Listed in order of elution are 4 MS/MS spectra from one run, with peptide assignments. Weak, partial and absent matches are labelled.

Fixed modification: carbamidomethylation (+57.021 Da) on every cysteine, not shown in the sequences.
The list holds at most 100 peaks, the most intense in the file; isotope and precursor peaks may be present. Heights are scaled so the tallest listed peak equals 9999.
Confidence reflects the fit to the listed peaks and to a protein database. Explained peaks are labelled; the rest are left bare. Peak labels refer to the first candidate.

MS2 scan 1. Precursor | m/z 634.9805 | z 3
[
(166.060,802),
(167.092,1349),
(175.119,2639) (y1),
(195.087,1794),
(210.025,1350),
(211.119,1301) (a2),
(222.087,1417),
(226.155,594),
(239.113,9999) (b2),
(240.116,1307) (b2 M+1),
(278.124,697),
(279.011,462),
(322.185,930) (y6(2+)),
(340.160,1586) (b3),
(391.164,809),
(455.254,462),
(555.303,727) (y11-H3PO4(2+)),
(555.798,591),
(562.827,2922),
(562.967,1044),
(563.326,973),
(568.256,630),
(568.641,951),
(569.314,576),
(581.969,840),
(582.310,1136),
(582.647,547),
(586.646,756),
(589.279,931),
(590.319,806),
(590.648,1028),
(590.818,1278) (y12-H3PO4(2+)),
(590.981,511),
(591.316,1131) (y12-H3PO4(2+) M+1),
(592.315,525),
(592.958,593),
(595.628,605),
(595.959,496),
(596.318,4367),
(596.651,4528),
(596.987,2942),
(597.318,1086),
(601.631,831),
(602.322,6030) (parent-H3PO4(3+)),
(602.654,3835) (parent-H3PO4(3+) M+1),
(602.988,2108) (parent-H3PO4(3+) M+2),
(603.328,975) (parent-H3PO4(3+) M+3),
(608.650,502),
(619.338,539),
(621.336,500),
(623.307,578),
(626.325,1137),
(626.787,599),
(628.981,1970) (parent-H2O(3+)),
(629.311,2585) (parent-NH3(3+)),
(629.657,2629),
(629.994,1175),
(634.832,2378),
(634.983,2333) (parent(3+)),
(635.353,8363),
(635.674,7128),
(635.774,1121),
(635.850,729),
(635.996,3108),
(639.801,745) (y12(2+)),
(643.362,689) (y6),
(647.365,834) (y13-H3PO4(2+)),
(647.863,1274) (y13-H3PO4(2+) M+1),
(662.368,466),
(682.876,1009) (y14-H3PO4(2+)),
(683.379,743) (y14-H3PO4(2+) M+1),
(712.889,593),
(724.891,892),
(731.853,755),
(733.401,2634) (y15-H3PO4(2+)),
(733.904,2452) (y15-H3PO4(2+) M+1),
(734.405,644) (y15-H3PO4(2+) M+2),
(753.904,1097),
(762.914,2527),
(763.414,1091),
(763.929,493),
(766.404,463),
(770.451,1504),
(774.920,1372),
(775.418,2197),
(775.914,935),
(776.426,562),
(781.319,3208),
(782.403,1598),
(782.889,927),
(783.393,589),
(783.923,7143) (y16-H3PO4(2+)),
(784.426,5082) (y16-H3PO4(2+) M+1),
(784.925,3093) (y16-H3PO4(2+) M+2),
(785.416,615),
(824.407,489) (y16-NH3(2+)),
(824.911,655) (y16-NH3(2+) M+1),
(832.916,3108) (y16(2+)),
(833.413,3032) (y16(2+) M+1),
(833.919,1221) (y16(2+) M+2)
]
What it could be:
  THTTALAGRSPS(ph)PASGRR: possible
  THTTALAGRS(ph)PSPASGRR: possible
Same sequence; the site is what is uncertain.
Taxon: Homo sapiens
Observed mass: 1901.920 Da

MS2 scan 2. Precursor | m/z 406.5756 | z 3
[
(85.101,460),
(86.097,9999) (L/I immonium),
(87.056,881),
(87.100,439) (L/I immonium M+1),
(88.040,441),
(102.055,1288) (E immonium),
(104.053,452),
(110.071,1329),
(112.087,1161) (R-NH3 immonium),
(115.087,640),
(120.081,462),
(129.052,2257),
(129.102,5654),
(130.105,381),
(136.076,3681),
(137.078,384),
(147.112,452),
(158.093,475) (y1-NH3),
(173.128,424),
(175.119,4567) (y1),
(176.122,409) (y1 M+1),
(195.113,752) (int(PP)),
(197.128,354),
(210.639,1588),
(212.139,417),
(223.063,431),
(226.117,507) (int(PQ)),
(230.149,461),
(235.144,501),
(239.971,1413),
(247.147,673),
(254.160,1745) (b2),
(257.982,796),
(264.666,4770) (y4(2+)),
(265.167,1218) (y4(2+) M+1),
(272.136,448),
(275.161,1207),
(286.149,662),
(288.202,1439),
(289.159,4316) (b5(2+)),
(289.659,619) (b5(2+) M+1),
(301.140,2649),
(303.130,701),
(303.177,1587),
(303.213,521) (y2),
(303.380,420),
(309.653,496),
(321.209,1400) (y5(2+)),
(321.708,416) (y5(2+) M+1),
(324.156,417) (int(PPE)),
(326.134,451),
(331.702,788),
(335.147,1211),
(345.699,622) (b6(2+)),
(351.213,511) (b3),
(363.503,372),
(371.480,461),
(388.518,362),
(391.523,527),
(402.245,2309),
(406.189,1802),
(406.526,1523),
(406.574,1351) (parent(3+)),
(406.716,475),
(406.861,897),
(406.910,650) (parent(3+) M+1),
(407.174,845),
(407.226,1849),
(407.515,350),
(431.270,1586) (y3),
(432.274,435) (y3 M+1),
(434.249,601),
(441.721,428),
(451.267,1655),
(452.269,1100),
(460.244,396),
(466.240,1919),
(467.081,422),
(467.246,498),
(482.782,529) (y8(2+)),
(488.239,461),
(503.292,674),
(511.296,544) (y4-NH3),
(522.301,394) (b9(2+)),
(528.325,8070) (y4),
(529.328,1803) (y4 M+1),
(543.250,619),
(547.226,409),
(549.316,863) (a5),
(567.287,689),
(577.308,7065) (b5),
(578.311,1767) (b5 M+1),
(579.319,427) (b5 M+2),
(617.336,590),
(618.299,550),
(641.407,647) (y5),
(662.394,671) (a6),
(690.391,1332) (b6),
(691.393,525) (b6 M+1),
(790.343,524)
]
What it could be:
  PRPPELPQKR: confident
Share of listed intensity explained: 52%
Cleavages seen: 7 of 9
Taxon: Homo sapiens
Observed mass: 1216.705 Da

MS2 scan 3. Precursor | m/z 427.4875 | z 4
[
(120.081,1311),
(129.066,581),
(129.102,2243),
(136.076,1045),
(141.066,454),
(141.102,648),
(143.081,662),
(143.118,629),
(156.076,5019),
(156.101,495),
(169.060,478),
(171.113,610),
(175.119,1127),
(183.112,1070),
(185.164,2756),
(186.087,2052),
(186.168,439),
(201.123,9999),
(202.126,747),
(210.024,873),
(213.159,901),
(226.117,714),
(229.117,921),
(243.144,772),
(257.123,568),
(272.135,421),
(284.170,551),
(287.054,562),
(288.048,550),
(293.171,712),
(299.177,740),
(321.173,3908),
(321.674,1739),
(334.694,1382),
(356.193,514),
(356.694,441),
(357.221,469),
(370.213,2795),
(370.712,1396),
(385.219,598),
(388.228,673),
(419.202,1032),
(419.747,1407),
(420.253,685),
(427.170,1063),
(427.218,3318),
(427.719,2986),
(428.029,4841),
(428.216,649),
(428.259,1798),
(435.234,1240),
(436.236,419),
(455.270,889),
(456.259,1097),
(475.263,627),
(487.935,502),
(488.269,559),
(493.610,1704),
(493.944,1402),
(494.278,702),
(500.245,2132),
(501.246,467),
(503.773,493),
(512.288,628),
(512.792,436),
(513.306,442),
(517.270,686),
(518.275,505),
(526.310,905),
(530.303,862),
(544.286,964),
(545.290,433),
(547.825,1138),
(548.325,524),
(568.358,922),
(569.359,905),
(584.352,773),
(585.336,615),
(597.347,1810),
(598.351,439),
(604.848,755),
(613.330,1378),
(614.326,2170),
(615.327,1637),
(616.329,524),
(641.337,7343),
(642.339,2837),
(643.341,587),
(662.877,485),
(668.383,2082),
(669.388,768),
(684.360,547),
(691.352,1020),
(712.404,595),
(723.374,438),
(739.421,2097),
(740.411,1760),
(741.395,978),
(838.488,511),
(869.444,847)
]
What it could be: unidentified
Observed mass: 1705.921 Da

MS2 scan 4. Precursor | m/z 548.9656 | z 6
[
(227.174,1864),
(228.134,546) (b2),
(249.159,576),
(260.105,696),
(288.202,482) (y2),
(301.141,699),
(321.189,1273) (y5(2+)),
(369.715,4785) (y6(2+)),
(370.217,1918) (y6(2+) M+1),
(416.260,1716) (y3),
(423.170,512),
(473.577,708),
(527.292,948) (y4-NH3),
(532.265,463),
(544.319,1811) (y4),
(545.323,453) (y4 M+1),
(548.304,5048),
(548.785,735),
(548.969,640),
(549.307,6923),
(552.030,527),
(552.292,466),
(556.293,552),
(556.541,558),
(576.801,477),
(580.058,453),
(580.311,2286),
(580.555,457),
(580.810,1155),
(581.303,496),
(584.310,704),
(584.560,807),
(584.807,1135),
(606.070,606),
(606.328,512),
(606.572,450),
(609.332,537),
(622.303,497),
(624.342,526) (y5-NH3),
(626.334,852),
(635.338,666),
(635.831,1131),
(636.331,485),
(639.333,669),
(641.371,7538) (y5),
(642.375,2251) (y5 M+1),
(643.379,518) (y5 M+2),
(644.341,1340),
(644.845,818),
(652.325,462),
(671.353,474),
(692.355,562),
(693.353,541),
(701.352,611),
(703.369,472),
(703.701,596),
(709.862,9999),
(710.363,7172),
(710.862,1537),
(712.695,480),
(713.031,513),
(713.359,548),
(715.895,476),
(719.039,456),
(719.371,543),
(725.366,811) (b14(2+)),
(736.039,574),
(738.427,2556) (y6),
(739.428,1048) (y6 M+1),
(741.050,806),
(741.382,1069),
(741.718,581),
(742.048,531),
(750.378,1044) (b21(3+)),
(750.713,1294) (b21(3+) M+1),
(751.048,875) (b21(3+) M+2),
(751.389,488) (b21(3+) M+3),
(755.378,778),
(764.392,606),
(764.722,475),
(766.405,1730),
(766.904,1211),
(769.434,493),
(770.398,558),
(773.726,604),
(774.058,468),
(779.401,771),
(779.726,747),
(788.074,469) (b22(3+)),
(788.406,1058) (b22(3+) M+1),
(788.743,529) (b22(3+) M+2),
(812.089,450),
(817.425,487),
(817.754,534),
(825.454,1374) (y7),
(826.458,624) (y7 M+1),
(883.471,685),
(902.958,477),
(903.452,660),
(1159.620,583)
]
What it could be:
  INTARPGGGRPGWEHSNKLGYLVSPPQQIR picked at isotope +3: probable
Share of listed intensity explained: 32%
Cleavages seen: 10 of 29
Taxon: Homo sapiens
Observed mass: 3287.750 Da (M+3 peak)

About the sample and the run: Organisms in this study: Homo sapiens and Mus musculus. The protein sample was treated with trypsin for digestion. Mass spectrometer: Q Exactive.